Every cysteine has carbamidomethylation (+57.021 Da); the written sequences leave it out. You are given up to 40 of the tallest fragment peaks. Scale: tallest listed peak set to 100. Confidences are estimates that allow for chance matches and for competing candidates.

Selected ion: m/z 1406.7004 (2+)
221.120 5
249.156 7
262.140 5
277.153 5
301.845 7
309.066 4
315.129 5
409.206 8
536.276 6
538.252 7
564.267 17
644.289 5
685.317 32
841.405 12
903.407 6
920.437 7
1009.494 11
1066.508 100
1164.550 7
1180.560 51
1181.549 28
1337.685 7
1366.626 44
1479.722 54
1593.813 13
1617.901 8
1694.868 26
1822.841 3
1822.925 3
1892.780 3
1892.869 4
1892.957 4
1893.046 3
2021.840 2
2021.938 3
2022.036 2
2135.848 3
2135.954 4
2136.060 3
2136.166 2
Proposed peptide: LYTDAINEAQTILWNGPAGVFEFDK
Certainty: 99%
Other candidates: none found
Calculated monoisotopic mass: 2811.3756 Da
Mass error: +3.8 ppm
Protein match: Phosphoglycerate kinase (SMACR_03048, A0A8S8ZW14)
Protein's organism: Sordaria macrospora
Measured neutral mass: 2811.386 Da
Assignments:
262.140 → y2
409.206 → y3
538.252 → y4
685.317 → y5
841.405 → y7
1009.494 → y9
1066.508 → y10
1180.560 → y11
1366.626 → y12
1479.722 → y13
1892.957 → y17
2022.036 → y18
2136.060 → y19
277.153 → b2
564.267 → b5
920.437 → b8
903.407 → b8-NH3
249.156 → a2
315.129 → NEA internal

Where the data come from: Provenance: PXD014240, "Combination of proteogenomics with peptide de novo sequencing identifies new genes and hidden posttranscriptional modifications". Derived from Sordaria macrospora. Sample conditions: strain: R19027 (wild type); genotype: wild type; genome: PRJNA391581; material: mycelium; time: 7 days; medium: BMM liquid medium; method: trypsin digestion, pH 8. Proteins were proteolysed with trypsin.